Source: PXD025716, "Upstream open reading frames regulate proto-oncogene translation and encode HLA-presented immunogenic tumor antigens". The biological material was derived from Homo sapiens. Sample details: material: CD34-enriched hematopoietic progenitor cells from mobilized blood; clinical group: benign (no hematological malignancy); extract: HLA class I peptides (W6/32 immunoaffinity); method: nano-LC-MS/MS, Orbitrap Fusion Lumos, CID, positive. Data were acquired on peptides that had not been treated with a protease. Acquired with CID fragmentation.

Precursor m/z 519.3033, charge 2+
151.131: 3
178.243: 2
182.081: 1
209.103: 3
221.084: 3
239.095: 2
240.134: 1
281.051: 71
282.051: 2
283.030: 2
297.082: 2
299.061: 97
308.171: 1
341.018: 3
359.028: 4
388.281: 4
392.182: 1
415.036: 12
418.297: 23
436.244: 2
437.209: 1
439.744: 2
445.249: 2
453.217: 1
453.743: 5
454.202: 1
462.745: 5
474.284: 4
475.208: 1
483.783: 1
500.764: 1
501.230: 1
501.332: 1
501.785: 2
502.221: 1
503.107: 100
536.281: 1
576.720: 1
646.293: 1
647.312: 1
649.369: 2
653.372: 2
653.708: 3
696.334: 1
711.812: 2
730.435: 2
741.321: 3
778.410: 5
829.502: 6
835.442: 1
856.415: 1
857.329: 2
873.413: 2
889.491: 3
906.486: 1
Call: AHVDLIEKL
Reliability: 90%
Bonds covered: 6 of 8 | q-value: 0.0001 | Protein: DNA-directed RNA polymerases I, II, and III subunit RPABC5 (POLR2L, P62875) | Taxon: Homo sapiens | Observed mass: 1036.592 Da
Annotation: 730.435 (y6), 829.502 (y7), 483.783 (y8^2), 209.103 (b2), 308.171 (b3), 536.281 (b5), 649.369 (b6), 778.410 (b7), 445.249 (b8-NH3^2)